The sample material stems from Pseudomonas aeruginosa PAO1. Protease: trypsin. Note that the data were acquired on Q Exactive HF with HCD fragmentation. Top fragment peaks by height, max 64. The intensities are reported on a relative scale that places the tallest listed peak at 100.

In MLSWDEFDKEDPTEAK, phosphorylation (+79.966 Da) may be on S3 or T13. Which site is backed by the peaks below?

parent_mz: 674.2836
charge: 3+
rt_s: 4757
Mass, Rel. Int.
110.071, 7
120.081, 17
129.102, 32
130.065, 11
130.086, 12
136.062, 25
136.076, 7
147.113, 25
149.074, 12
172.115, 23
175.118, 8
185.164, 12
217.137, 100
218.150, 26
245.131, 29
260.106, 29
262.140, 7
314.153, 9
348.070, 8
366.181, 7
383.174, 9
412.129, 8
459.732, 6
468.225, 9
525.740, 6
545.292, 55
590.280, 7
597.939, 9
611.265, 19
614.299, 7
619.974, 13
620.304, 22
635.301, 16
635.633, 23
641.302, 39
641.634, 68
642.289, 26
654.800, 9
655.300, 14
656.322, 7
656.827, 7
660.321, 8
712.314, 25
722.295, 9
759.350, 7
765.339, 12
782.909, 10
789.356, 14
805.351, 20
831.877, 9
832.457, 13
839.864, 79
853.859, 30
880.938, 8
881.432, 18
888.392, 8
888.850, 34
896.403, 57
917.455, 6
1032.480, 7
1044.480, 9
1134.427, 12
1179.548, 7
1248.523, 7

S3 fits y5 at 545.292, y12(2+) at 712.314 and y13(2+) at 805.351; the alternative, T13, fails to. The site is S3, and the peptide is written MLS[Phospho]WDEFDKEDPTEAK.

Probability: 99%
Fragment annotation:
120.08: imm(F)
129.10: y1-H2O
130.09: y1-NH3
147.11: y1
217.14: a2
218.15: y2
245.13: b2
314.15: b3-H3PO4
412.13: b3
545.29: y5
590.28: y10(2+)
654.80: y11(2+)
655.30: y11(2+) M+1
660.32: y6
712.31: y12(2+)
789.36: y7
805.35: y13(2+)
839.86: y14-H3PO4(2+)
888.85: y14(2+)
896.40: y15-H3PO4(2+)
917.46: y8
1032.48: y9
1179.55: y10